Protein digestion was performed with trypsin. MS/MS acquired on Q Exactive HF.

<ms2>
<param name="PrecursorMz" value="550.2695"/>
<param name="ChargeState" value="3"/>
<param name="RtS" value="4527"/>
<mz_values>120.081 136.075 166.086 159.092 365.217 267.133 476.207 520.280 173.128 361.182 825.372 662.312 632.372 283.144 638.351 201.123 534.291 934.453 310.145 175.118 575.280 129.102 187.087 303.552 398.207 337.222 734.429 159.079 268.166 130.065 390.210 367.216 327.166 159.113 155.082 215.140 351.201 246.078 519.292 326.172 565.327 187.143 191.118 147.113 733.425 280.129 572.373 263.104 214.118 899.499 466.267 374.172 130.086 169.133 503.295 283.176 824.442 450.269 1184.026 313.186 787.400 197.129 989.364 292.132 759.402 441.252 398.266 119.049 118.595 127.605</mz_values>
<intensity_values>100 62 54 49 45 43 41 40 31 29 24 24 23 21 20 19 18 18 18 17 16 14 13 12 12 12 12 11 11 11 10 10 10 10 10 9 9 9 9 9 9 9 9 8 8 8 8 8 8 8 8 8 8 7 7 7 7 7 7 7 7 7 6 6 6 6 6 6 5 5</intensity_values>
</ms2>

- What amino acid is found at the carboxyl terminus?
  R (arginine).

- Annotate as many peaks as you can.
  175.118	y1 +R
361.182	y3 +GE
476.207	y4 +N[Deamidated]
575.280	y5 +V
662.312	y6 +S
825.372	y7 +Y
326.172	b3 +DPI
638.351	b6 +VNV
824.442	b7 +W
313.186	int(VNV)
136.075	immonium Y
159.092	immonium W

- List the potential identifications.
  1. DPIVNVWYSVN[Deamidated]GER	99%

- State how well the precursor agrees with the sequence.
  Calculation gives m/z 550.2704, hence an error of -1.6 ppm.

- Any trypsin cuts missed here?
  No, none.

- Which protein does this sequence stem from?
  Eukaryotic translation initiation factor 3 subunit I (EIF3I, Q5E966), residues 31 to 44.

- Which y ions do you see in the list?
  y1, y3, y4, y5, y6 and y7.